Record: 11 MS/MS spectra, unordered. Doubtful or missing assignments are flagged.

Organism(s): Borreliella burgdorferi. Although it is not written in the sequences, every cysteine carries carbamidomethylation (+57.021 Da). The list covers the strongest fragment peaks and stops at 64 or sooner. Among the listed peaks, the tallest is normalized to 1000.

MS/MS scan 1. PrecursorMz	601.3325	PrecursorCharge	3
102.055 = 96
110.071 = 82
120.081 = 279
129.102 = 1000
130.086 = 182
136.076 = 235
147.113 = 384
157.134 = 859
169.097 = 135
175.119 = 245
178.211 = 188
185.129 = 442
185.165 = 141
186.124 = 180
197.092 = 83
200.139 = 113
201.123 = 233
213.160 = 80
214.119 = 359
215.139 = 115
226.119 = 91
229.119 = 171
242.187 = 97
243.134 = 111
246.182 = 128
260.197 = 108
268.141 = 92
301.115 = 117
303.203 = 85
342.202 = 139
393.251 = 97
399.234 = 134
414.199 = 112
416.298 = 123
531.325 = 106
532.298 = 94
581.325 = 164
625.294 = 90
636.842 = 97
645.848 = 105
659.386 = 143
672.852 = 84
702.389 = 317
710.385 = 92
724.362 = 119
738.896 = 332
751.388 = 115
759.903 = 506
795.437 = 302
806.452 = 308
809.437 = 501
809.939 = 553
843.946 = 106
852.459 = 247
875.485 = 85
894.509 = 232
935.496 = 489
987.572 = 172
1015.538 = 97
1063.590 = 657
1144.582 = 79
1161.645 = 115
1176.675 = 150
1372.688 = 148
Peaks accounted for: 102.055 E immonium | 120.081 F immonium | 129.102 y1-H2O | 130.086 y1-NH3 | 147.113 y1 | 186.124 a2 | 197.092 b2-NH3 | 214.119 b2 | 242.187 y2-H2O | 260.197 y2 | 399.234 b4 | 581.325 y9(2+) | 636.842 y10-H2O(2+) | 645.848 y10(2+) | 702.389 y11(2+) | 935.496 b8 | 1161.645 y9
What it could be:
#1 NVKGLEFFLSFLM(+15.99)LK (very strong, 99%)
Elemental formula: C87H136N18O21S
Share of listed intensity explained: 31%
Order not fixed by the main ion series: N1-V2, K3-G4, L9-M13

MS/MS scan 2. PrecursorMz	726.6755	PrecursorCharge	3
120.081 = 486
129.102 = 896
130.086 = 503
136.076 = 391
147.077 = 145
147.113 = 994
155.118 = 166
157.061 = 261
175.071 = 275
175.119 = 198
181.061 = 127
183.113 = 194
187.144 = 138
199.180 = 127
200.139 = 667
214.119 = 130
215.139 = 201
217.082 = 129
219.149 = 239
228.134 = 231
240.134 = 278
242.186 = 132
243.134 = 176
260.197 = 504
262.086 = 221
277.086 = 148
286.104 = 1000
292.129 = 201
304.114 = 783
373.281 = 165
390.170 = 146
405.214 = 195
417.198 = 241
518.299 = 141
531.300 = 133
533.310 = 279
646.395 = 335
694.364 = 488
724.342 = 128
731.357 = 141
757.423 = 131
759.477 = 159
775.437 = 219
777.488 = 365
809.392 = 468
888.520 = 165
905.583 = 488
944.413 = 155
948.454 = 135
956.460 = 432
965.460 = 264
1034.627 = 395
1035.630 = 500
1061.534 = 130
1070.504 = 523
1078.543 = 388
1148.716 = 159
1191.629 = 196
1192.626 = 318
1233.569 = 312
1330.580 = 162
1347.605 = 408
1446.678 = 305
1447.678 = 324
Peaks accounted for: 120.081 F immonium | 136.076 Y immonium | 175.119 y1 | 200.139 a2 | 228.134 b2 | 390.170 int(M(+15.99)EI) | 531.300 y4 | 694.364 y5 | 809.392 y6 | 956.460 y7 | 1070.504 y8 | 1233.569 y9 | 1330.580 y10-NH3 | 1347.605 y10 | 1446.678 y11 | 1447.678 y11 isotope
What it could be:
#1 NLNM(+15.99)EIVNYNFDYNKNR picked at isotope +1 (very strong, 98%)
Elemental formula: C94H141N27O31S
Share of listed intensity explained: 29%
Order not fixed by the main ion series: N1-L2, N3-I6, N14-N16

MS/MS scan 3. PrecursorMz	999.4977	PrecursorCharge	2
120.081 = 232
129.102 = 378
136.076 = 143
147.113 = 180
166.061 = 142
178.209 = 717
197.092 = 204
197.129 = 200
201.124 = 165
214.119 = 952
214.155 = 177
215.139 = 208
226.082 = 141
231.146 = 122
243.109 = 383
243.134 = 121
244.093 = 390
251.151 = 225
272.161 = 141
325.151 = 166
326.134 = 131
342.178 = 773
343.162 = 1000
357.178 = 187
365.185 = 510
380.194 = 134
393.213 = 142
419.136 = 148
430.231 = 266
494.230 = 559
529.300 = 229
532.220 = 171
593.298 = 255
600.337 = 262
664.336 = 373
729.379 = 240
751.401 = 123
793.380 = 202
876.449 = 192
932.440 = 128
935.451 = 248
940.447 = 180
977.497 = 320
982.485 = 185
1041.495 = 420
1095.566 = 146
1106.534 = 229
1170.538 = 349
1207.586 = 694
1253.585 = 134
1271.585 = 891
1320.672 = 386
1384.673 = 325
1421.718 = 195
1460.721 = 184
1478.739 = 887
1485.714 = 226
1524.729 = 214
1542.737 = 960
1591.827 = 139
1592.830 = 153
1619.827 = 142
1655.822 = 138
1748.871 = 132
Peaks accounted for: 120.081 F immonium | 129.102 y1-H2O | 147.113 y1 | 197.092 b2-NH3 | 197.129 int(TL-H2O) | 201.124 y2-NH3 | 214.119 b2 | 215.139 int(TL) | 243.109 int(NQ) | 272.161 int(IGT) | 325.151 b3-NH3 | 342.178 b3 | 365.185 y3 | 430.231 y4-CH4SO | 494.230 y4 | 529.300 y5-CH4SO | 593.298 y5 | 600.337 y6-CH4SO | 664.336 y6 | 729.379 y7-CH4SO | 793.380 y7 | 876.449 y8-CH4SO | 940.447 y8 | 977.497 y9-CH4SO | 1041.495 y9 | 1106.534 y10-CH4SO | 1170.538 y10 | 1207.586 y11-CH4SO | 1253.585 y11-H2O | 1271.585 y11 | 1320.672 y12-CH4SO | 1384.673 y12 | 1421.718 y13-CH4SO | 1478.739 y14-CH4SO | 1485.714 y13 | 1524.729 y14-H2O | 1542.737 y14 | 1591.827 y15-CH4SO | 1592.830 y15-CH4SO isotope | 1655.822 y15
What it could be:
#1 VNQIGTLTETFEAVEM(+15.99)AK picked at isotope +1 (strong, 85%)
Elemental formula: C86H141N21O31S
Share of listed intensity explained: 72%
Order not fixed by the main ion series: V1-N2, M16-A17

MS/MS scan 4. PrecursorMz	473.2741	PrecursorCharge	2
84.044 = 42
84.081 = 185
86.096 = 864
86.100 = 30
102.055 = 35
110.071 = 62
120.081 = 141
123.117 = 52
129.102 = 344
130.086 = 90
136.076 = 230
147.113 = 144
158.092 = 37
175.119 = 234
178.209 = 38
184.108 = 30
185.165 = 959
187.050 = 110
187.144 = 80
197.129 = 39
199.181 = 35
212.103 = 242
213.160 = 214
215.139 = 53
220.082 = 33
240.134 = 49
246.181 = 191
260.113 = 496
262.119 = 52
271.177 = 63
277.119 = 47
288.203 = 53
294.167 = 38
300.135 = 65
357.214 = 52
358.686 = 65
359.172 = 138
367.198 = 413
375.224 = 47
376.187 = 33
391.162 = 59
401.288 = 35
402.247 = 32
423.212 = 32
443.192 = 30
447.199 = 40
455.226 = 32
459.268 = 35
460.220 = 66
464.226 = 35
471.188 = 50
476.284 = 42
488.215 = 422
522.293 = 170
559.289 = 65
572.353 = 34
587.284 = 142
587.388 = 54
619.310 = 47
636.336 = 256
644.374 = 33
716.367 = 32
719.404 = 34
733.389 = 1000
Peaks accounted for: none
What it could be: not identified

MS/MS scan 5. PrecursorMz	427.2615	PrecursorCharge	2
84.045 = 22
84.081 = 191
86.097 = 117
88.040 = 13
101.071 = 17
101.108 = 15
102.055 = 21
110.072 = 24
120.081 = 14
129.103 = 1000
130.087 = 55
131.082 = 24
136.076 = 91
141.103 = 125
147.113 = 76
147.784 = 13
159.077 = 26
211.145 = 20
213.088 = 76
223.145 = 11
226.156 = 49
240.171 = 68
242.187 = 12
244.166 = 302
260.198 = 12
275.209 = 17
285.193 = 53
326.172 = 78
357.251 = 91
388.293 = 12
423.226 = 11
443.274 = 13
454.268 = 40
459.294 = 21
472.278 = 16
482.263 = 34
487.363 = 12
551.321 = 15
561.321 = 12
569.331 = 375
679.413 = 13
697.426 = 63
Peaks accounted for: none
What it could be: no confident match

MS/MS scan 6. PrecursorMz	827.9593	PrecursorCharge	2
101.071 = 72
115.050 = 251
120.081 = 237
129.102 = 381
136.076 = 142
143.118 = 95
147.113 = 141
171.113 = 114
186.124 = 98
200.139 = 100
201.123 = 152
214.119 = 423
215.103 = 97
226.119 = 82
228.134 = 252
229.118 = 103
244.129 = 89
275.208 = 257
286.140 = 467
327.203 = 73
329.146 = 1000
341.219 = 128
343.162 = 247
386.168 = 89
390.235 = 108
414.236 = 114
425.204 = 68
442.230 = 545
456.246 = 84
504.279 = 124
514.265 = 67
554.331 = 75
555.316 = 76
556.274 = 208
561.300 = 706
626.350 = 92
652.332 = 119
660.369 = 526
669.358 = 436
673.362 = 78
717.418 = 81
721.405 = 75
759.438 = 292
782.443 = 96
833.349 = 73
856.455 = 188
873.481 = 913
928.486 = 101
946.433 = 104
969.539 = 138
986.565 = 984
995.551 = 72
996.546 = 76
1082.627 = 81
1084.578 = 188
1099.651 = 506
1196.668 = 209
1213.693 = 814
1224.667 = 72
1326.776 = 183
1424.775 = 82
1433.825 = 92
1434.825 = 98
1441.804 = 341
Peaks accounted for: 129.102 y1-H2O | 147.113 y1 | 186.124 int(NV-CO) | 200.139 int(LN-CO) | 201.123 int(DL-CO) | 214.119 int(NV) | 215.103 int(VD) | 228.134 int(LN) | 229.118 int(DL) | 244.129 int(DK) | 275.208 y2 | 327.203 int(LNV) | 341.219 int(LNL) | 343.162 int(DLN) | 386.168 int(VGND) | 390.235 y3 | 442.230 int(VDLN) | 456.246 int(DLNL) | 504.279 y4 | 561.300 y5 | 660.369 y6 | 721.405 y13(2+) | 759.438 y7 | 856.455 y8-NH3 | 873.481 y8 | 969.539 y9-NH3 | 986.565 y9 | 1082.627 y10-NH3 | 1099.651 y10 | 1196.668 y11-NH3 | 1213.693 y11 | 1326.776 y12 | 1424.775 y13-NH3 | 1441.804 y13
What it could be:
#1 (+42.01)-AVDLNLLNVVGNDKK picked at isotope +1 (strong, 90%)
Elemental formula: C72H124N20O24
Share of listed intensity explained: 66%
Order not fixed by the main ion series: A1-V2

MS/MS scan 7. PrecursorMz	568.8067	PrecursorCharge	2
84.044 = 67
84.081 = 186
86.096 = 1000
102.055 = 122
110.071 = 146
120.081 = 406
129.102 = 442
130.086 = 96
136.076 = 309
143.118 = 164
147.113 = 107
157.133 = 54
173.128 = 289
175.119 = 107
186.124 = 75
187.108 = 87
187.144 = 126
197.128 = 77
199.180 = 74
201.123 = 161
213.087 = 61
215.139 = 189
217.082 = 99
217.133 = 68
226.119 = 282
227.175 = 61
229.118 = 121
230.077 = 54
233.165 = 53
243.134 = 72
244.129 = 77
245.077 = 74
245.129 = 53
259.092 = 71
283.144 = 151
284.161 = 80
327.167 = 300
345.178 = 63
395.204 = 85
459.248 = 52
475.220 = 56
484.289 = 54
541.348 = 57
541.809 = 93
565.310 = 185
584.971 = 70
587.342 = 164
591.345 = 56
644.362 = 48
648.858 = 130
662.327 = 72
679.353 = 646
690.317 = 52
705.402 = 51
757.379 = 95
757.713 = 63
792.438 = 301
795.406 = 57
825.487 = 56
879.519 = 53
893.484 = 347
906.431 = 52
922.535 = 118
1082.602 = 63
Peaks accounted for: 86.096 L/I immonium | 102.055 a1 | 136.076 Y immonium | 175.119 y1 | 215.139 a2 | 243.134 b2 | 395.204 y3 | 565.310 y5 | 662.327 y6-NH3 | 679.353 y6 | 792.438 y7 | 893.484 y8
What it could be:
#1 (+42.01)-SLTINGIGYR picked at isotope +1 (strong, 90%)
Elemental formula: C50H82N14O16
Share of listed intensity explained: 38%
Order not fixed by the main ion series: S1-L2, G6-I7, G8-Y9

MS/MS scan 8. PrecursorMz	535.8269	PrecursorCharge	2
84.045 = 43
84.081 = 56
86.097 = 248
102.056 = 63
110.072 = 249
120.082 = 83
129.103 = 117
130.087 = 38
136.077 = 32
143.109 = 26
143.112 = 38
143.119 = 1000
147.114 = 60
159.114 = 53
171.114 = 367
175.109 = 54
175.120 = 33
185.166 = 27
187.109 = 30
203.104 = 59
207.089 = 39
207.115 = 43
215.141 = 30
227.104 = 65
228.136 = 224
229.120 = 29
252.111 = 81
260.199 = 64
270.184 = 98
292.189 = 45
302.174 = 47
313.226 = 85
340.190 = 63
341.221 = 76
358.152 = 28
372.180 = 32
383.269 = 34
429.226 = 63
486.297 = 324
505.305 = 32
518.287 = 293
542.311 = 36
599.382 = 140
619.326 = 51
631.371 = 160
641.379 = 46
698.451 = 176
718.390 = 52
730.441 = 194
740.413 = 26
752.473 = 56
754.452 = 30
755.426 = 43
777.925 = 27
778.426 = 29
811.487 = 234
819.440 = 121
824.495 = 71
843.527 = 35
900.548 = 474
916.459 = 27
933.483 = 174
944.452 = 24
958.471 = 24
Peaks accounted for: 84.045 E-H2O immonium | 84.081 K-NH3 immonium | 86.097 L/I immonium | 102.056 E immonium | 129.103 y1-H2O | 130.087 y1-NH3 | 143.119 a1 | 147.114 y1 | 171.114 b1 | 372.180 int(LEE) | 518.287 y4 | 631.371 y5
What it could be:
#1 (+42.01)-KRLILEEK (strong, 90%)
Elemental formula: C48H87N13O14
Share of listed intensity explained: 37%
Order not fixed by the main ion series: R2-L3, L5-E7

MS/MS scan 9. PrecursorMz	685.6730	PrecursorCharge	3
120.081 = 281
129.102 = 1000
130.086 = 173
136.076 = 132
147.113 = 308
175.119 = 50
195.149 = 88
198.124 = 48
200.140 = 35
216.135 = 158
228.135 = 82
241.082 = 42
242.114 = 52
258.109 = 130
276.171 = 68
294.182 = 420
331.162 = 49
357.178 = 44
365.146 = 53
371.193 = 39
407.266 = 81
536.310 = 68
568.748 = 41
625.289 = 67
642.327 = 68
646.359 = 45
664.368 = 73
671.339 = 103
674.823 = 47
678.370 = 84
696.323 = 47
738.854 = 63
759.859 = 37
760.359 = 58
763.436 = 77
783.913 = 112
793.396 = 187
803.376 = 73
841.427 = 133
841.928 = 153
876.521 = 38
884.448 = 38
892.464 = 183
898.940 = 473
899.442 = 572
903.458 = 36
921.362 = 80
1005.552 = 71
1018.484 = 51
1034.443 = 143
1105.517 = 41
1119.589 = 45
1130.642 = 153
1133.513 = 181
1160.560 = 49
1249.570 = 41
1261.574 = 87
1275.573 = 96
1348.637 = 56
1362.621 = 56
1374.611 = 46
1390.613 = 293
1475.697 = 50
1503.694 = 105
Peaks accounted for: 120.081 F immonium | 129.102 y1-H2O | 130.086 y1-NH3 | 147.113 y1 | 276.171 y2-H2O | 294.182 y2 | 357.178 int(VQE) | 371.193 int(QEI) | 407.266 y3 | 536.310 y4 | 642.327 y15(3+) | 646.359 y5-H2O | 664.368 y5 | 759.859 b12(2+) | 760.359 b12(2+) isotope | 763.436 y6 | 783.913 y12(2+) | 841.427 y13(2+) | 841.928 y13(2+) isotope | 876.521 y7 | 898.940 y14(2+) | 899.442 y14(2+) isotope
What it could be:
#1 (+42.01)-SKDDFEREELVQEIFK picked at isotope +1 (very strong, 99%)
Elemental formula: C91H140N22O32
Share of listed intensity explained: 55%
Order not fixed by the main ion series: F5-E9

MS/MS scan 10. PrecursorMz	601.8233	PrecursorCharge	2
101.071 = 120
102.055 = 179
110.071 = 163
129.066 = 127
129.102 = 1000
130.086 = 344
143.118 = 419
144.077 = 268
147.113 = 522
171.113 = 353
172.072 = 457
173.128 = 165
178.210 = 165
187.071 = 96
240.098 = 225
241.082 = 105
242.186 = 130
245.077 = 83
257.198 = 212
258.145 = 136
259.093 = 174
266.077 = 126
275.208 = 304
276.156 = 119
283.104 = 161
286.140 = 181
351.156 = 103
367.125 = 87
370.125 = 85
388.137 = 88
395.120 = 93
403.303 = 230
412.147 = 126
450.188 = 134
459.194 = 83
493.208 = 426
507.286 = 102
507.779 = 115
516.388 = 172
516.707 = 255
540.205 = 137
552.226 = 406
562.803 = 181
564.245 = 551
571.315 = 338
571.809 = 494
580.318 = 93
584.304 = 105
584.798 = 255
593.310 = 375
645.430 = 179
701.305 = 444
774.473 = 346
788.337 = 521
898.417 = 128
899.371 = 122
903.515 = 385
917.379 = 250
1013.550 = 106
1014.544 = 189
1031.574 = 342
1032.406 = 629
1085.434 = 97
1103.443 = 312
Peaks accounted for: 101.071 Q immonium | 102.055 E immonium | 129.102 y1-H2O | 130.086 y1-NH3 | 147.113 y1 | 257.198 y2-H2O | 275.208 y2 | 370.125 int(EEE-H2O) | 388.137 int(EEE) | 403.303 y3 | 507.286 y8-H2O(2+) | 507.779 y8-NH3(2+) | 516.388 y4 | 645.430 y5 | 774.473 y6 | 903.515 y7 | 1014.544 y8-NH3 | 1031.574 y8
What it could be:
#1 (+42.01)-QQEEELKKK picked at isotope +1 (strong, 95%)
Elemental formula: C51H88N14O19
Share of listed intensity explained: 32%
Order not fixed by the main ion series: none

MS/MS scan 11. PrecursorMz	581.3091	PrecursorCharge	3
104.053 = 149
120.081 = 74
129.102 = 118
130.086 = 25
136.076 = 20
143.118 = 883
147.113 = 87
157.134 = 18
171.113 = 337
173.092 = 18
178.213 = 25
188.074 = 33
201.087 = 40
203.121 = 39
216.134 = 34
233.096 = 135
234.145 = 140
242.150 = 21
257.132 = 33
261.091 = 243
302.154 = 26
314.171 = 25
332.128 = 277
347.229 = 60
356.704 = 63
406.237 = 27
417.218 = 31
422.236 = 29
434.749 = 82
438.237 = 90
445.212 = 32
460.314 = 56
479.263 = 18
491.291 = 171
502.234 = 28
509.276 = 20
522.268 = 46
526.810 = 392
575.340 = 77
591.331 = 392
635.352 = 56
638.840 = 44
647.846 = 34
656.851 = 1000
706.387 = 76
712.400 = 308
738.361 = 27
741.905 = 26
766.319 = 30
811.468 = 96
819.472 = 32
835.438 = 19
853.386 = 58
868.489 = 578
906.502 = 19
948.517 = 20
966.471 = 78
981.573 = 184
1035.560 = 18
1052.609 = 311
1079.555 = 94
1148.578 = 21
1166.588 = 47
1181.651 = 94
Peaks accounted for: none
What it could be: no confident match